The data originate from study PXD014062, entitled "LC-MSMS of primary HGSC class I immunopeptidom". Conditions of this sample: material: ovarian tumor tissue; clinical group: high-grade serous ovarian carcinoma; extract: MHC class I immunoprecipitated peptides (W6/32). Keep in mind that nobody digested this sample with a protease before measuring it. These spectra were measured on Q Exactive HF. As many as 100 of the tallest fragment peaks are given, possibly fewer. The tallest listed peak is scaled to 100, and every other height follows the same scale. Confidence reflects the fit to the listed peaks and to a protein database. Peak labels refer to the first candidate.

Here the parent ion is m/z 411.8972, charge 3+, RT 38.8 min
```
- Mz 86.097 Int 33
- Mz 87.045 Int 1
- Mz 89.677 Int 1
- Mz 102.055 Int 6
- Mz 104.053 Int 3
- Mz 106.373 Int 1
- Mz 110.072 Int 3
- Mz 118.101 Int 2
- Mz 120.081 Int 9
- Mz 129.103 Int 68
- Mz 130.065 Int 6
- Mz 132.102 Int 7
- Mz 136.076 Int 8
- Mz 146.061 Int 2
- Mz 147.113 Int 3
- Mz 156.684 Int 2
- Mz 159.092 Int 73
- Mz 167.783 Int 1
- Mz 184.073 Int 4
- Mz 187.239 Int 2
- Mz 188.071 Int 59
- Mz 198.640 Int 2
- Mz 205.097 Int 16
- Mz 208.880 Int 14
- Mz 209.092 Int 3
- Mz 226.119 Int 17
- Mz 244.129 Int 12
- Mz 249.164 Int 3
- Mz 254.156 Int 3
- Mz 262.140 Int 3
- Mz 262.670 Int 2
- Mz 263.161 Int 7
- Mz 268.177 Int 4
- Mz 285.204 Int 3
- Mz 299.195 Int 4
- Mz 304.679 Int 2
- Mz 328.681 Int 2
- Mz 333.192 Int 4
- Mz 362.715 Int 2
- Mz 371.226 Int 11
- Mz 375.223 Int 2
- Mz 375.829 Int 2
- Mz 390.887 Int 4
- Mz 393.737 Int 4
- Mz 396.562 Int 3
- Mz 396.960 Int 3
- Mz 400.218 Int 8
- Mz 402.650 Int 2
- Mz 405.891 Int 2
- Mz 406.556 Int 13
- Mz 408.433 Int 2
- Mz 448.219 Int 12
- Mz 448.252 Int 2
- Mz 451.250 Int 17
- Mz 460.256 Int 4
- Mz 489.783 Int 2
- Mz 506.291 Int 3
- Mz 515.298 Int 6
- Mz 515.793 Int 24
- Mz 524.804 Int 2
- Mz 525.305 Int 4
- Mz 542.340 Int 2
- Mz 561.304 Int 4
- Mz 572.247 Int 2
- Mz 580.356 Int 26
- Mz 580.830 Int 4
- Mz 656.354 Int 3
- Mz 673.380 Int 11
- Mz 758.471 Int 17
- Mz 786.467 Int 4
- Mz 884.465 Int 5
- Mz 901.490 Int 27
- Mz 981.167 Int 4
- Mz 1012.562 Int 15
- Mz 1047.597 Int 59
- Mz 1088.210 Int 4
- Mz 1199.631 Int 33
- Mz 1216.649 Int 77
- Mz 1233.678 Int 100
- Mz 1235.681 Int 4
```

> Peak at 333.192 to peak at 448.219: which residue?
A residue mass of 115.027, that of aspartate (D), matches the observed gap of 115.027.

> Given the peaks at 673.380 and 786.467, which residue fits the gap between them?
Subtraction gives 113.087, which matches the residue mass of leucine or isoleucine (L/I) (113.084).

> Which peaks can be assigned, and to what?
86.097 = L/I immonium; 102.055 = E immonium; 104.053 = M immonium; 159.092 = W immonium; 198.640 = b3-17^2; 205.097 = y1; 262.670 = b4-18^2; 263.161 = b4-17^2; 268.177 = b2-17; 285.204 = b2; 328.681 = b5-17^2; 333.192 = y2; 393.737 = b6^2; 405.891 = p-18^3; 448.219 = y3; 451.250 = b7^2; 506.291 = b8-18^2; 515.298 = b8^2; 542.340 = b4; 561.304 = y4; 656.354 = b5-17; 673.380 = b5; 758.471 = a6; 786.467 = b6; 884.465 = b7-17; 901.490 = b7; 1012.562 = b8-17; 1233.678 = p

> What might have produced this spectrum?
1. KRKEMIDKW (confident)

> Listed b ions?
b2, b4, b5, b6, b7 and b8.

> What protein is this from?
Spectrin beta chain, non-erythrocytic 1 (SPTBN1, Q01082), residues 1998 to 2006.

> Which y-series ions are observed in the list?
y1, y2, y3 and y4.

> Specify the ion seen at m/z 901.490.
m/z 901.490 represents b7, namely the first 7 residues (KRKEMID), charge 1+.